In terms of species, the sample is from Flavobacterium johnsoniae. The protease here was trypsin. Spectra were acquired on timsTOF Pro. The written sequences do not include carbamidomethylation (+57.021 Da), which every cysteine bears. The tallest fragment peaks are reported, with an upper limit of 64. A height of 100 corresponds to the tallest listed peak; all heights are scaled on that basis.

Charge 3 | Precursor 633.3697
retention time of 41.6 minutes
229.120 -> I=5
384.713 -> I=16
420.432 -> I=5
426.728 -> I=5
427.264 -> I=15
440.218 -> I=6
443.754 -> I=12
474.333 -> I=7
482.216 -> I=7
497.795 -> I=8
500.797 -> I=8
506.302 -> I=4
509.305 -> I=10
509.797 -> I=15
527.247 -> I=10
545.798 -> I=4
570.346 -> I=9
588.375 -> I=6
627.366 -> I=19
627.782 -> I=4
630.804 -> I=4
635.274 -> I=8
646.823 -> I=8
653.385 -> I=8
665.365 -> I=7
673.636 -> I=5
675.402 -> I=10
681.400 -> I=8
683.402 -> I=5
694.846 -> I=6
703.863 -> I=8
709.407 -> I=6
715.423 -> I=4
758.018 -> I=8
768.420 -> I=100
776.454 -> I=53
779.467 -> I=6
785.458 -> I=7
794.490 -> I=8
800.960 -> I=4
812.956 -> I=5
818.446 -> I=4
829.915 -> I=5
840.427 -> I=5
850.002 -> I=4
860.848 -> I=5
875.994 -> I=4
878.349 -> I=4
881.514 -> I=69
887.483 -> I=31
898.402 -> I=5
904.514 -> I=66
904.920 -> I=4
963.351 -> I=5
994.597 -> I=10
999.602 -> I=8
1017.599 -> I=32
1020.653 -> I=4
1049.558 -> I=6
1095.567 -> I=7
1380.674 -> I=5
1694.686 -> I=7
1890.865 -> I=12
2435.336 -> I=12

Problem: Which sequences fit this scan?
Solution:
1) SIKPINDIIQTSNIITK (99%)

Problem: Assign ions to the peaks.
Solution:
- y_4, 474.333
- y_5, 588.375
- y_6, 675.402
- y_7, 776.454
- y_8, 904.514
- y_9, 1017.599
- y_9²⁺, 509.305
- y_14²⁺, 785.458
- b_7, 768.420
- b_7²⁺, 384.713
- b_8, 881.514
- b_9, 994.597
- b_9²⁺, 497.795
- y_8-NH3, 887.483
- y_8-H2O²⁺, 443.754
- y_9-H2O, 999.602
- y_9-NH3²⁺, 500.797
- p-H2O³⁺, 627.366
- int. DI, 229.120
- int. PIND, 440.218

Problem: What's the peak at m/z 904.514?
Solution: The ion y_8 accounts for m/z 904.514: the last 8 residues (QTSNIITK), charge 1+.